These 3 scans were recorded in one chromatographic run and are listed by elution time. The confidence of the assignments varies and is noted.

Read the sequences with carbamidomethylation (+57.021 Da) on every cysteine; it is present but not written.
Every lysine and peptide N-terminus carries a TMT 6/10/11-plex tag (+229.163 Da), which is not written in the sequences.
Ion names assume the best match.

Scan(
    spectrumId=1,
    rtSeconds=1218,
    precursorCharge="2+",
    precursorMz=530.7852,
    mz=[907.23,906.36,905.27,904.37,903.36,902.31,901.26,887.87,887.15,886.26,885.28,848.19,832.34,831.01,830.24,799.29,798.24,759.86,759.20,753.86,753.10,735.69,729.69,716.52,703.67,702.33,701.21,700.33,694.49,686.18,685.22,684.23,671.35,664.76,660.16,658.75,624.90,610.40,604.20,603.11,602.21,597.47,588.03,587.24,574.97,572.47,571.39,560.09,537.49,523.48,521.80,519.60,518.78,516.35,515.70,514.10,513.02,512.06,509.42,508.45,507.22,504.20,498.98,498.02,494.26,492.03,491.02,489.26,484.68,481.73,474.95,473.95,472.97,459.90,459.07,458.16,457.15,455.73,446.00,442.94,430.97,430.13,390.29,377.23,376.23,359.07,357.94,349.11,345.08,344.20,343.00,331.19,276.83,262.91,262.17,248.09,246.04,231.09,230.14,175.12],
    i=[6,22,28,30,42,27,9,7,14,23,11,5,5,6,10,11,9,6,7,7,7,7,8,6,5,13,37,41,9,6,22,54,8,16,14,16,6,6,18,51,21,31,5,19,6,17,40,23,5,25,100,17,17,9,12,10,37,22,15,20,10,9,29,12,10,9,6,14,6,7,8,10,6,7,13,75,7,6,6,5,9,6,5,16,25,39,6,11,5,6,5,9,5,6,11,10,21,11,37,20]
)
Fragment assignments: y1 = 175.12, a1 = 349.11, y4 = 458.16, y4 13C = 459.07, parent-H2O++ = 521.80, y5 = 587.24, b3 = 603.11, b3 13C = 604.20, b4 = 660.16, y6 = 684.23, y6 13C = 685.22, b6 = 886.26, b6 13C = 887.15
Rank 1: FPEGPER
Conf.: less likely

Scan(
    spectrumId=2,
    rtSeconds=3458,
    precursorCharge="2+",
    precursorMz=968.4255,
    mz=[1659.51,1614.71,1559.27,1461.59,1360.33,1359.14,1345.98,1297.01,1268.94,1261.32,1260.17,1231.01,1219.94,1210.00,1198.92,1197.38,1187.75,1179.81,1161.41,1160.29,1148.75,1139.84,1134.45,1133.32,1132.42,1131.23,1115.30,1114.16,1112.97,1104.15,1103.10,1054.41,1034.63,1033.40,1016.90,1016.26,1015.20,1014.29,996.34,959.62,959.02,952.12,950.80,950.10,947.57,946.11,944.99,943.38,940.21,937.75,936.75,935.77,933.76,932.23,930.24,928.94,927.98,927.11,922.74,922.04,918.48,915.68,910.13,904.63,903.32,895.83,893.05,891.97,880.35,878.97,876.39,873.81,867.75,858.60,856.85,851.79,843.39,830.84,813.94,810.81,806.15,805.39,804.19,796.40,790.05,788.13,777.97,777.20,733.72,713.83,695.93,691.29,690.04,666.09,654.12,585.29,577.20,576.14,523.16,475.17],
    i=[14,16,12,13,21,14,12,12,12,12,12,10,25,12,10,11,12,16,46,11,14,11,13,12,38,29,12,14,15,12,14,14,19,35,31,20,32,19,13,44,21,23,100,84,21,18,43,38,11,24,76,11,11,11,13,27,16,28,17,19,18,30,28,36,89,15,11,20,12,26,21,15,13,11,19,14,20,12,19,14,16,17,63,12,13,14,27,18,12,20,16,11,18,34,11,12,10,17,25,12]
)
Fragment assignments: no assignments
Rank 1: not identified

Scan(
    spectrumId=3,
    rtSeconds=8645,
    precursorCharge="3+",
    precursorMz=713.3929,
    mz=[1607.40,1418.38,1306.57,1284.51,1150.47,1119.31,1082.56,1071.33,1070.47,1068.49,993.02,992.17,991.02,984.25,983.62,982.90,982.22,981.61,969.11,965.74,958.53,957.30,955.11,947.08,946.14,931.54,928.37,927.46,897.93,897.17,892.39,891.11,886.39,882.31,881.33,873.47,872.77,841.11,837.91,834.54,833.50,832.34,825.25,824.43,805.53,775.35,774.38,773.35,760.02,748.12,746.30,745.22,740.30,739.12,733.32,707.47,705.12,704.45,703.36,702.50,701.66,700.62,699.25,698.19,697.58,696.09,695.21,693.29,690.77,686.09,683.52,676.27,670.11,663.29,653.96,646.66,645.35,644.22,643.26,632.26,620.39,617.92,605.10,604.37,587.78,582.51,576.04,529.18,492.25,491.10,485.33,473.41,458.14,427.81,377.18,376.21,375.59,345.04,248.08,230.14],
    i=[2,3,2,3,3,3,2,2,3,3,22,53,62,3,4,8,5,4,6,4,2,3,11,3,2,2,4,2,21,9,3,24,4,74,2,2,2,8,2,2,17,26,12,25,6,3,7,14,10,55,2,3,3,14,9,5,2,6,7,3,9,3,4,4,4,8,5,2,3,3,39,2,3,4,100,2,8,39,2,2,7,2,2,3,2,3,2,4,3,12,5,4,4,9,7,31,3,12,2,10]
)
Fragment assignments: y5++ = 230.14, y3 = 345.04, b2 = 473.41, b7++ = 491.10, b3 = 620.39, b10++ = 653.96, b11++ = 697.58, b12++ = 733.32, y18-H2O++ = 824.43, y10 = 832.34, b17++ = 897.93
Rank 1: SRFSSVSVARSAAGSGGLGR
Conf.: more likely than not

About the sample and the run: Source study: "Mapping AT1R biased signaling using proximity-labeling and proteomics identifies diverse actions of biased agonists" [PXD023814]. The sample comes from Homo sapiens. Experimental condition: material: cells (streptavidin-enriched proximity-labeled proteins); genotype: doxycycline-inducible AT1R-APEX overexpression; extract: biotin-streptavidin enrichment; method: TMT multiplexed labeling, Orbitrap. The proteins had been digested by trypsin. Fragmentation was carried out by CID. Expect fragment mass errors of up to 0.5 m/z.